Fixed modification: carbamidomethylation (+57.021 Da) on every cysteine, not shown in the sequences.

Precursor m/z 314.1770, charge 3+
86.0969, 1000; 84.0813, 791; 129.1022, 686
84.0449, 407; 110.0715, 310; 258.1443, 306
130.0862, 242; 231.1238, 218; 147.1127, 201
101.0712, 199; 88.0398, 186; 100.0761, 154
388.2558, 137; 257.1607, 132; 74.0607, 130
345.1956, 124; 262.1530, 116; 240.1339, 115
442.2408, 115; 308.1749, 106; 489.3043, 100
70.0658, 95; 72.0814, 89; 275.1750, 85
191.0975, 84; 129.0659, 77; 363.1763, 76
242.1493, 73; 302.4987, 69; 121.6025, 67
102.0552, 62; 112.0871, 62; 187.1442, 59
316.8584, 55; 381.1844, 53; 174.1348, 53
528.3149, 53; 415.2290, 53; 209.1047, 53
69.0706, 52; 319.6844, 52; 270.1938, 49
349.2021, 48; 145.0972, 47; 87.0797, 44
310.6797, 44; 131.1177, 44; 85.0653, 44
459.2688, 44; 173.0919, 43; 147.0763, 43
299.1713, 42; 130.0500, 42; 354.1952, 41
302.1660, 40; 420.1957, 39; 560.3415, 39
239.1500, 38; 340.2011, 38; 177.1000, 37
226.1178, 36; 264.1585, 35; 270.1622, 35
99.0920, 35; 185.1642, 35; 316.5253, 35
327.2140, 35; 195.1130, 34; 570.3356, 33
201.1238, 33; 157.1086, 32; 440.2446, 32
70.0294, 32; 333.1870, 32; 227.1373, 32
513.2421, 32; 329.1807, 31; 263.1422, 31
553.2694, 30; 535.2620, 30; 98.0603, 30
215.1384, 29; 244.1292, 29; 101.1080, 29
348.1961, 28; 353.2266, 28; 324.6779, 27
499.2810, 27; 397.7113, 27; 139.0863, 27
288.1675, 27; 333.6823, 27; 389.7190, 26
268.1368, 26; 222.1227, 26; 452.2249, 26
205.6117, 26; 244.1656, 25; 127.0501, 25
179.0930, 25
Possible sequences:
1) DKHATLQK	almost certain, 99%
Modified residues: none | Error: -4.9 ppm | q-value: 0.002 | Source protein: Transcription intermediary factor 1-beta (TRIM28, Q13263) | Position in protein: 265-272 | Taxon: Homo sapiens | Measured neutral mass: 939.509 Da | Specificity: one end was not made by the enzyme
Assigned peaks: imm. L/I (86.0969), imm. K-NH3 (84.0813), y1-H2O (129.1022), imm. Q-NH3 (84.0449), imm. H (110.0715), y2-NH3 (258.1443), y1-NH3 (130.0862), y1 (147.1127), imm. Q (101.0712), a1 (88.0398), y3 (388.2558), y2-H2O (257.1607), y1^2+ (74.0607), precursor-H2O^3+ (308.1749), y4 (489.3043), y2 (275.1750), b3^2+ (191.0975), b3-H2O (363.1763), b3 (381.1844), y6^2+ (349.2021), y5 (560.3415), y6-H2O^2+ (340.2011), b2-H2O (226.1178), b5 (553.2694), b5-H2O (535.2620), b2 (244.1292), imm. K (101.1080), b6-H2O^2+ (324.6779), b7^2+ (397.7113), b6^2+ (333.6823), b5-H2O^2+ (268.1368), b4 (452.2249)

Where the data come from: Sample source (organism): Homo sapiens. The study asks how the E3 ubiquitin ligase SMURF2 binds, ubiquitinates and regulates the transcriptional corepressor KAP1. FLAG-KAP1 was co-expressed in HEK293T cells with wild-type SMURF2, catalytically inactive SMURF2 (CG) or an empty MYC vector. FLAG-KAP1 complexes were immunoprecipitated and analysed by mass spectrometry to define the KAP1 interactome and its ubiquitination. Sample conditions: strain: HEK293T; material: cells; genotype: FLAG-KAP1 overexpression. The protease here was trypsin. Instrument: Q Exactive (fragmentation by HCD).